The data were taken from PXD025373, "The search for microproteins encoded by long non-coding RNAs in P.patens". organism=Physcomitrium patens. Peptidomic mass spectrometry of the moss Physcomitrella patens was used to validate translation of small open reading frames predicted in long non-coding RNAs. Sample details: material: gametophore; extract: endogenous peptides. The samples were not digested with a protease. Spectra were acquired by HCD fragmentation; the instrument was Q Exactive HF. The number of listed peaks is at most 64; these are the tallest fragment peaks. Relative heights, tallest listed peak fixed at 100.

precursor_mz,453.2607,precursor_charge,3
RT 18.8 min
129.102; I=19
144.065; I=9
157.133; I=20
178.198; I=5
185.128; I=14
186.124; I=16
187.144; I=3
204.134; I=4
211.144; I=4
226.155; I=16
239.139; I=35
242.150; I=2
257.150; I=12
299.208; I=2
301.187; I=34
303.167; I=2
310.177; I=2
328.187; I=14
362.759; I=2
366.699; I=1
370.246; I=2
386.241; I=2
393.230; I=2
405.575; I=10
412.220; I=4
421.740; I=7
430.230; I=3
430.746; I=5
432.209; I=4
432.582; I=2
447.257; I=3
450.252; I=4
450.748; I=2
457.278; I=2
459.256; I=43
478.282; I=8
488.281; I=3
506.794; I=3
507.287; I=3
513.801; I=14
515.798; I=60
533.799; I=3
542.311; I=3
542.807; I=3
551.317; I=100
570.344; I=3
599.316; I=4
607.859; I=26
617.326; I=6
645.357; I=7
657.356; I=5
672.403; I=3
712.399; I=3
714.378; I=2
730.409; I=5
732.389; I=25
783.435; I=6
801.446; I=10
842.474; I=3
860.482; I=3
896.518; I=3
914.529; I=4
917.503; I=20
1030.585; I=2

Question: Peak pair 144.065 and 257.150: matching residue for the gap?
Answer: It works out to 113.085, which fits leucine or isoleucine (L/I) (residue mass 113.084).

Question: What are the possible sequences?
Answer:
#1 [Acetyl]-TIAIGKSSKEPKG (almost certain)

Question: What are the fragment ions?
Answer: 144.065 [b1+], 157.133 [int(IA-CO)], 185.128 [int(IA)], 186.124 [y2-H2O+], 204.134 [y2+], 226.155 [int(PK)], 239.139 [b2-H2O+], 242.150 [int(AIG)], 257.150 [b2+], 299.208 [int(IGK)], 301.187 [y3+], 303.167 [int(KSS)], 310.177 [b3-H2O+], 328.187 [b3+], 366.699 [y7++], 370.246 [int(AIGK)], 386.241 [int(IGKS)], 405.575 [y12+++], 412.220 [y4-H2O+], 421.740 [y8-H2O++], 430.230 [y4+], 430.746 [y8++], 432.209 [int(SSKE)], 447.257 [parent-H2O+++], 450.252 [y9-H2O++], 450.748 [y9-NH3++], 459.256 [y9++], 506.794 [y10-H2O++], 507.287 [y10-NH3++], 515.798 [y10++], 542.311 [y11-H2O++], 542.807 [y11-NH3++], 551.317 [y11++], 607.859 [y12++], 645.357 [y6+], 714.378 [y7-H2O+], 732.389 [y7+], 842.474 [y8-H2O+], 860.482 [y8+], 917.503 [y9+], 1030.585 [y10+]